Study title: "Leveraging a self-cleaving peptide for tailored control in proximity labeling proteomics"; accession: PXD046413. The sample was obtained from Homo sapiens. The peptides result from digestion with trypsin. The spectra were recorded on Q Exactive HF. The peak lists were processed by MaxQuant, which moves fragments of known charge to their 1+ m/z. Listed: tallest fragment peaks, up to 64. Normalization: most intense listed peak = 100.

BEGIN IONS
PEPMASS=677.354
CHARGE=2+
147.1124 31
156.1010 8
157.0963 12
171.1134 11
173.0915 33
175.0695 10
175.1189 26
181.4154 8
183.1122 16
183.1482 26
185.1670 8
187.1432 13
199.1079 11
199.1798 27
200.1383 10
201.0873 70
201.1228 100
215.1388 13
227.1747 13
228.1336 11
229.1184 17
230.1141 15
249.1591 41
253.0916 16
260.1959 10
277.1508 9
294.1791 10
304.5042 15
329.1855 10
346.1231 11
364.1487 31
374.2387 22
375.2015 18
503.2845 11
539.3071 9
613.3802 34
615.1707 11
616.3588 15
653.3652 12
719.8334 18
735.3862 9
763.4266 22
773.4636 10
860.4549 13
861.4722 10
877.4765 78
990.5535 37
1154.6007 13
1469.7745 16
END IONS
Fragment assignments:
147.11: y(1) +K
260.20: y(2) +L
374.24: y(3) +N
503.28: y(4) +E
616.36: y(5) +L
763.43: y(6) +F
877.48: y(7) +N
990.55: y(8) +I
201.09: b(2) +AE
364.15: b(3) +Y
860.45: y(7)-NH3
173.09: a(2)
375.20: internal INF
Possible peptides:
1. AEYINFLENLK 0.99
Mods: none
Backbone bonds with an ion: 9 of 10
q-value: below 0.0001
Order taken from the database: A1-E2